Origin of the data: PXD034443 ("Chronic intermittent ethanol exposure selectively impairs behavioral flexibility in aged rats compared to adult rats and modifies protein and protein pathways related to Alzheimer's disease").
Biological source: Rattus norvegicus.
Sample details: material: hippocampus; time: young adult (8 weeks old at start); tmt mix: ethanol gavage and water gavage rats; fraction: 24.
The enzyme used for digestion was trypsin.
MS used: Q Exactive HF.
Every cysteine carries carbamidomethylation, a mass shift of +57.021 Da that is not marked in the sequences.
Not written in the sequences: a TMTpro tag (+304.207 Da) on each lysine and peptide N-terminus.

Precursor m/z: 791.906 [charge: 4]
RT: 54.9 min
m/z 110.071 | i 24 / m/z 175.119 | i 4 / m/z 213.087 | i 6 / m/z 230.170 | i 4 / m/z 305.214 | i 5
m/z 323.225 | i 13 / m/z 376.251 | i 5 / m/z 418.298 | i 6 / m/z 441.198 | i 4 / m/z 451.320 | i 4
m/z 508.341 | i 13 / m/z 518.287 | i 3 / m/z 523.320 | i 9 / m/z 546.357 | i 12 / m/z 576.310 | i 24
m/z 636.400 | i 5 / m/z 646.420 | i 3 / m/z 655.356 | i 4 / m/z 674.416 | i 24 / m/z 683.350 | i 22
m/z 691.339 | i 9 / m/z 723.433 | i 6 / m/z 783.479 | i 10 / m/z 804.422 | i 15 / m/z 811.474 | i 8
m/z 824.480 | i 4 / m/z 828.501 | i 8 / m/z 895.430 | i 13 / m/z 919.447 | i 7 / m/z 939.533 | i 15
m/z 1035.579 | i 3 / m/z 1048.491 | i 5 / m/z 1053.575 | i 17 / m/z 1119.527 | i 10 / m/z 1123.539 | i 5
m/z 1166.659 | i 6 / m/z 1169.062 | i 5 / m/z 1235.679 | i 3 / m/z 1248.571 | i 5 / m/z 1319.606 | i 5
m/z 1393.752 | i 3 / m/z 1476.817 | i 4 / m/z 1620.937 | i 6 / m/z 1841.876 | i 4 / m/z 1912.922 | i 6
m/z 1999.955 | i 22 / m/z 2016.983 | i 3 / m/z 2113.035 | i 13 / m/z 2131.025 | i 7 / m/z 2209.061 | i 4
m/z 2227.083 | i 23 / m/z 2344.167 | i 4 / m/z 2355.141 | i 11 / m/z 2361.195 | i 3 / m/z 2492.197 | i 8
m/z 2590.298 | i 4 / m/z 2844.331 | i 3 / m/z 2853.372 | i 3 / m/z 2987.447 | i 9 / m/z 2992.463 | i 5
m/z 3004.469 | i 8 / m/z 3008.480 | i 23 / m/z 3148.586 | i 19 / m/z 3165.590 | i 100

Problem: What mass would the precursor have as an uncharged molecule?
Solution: The value is 3163.595 Da, the product of (m/z − 1.00728) and 4.

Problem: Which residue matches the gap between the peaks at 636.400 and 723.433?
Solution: For a gap of 87.033, the match is serine (S), with residue mass 87.032.

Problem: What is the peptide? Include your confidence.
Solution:
- AFCPDLDSDNSGKNPNTSQGK: secure, 99%

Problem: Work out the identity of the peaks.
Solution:
305.214: tag ion
376.251: b1
441.198: int. PDLD
451.320: y1
508.341: y2
518.287: y7^2+
523.320: b2
636.400: y3
655.356: a3
683.350: b3
723.433: y4
824.480: y5
895.430: b5
1035.579: y7
1123.539: b7
1620.937: y10-H2O
2227.083: b15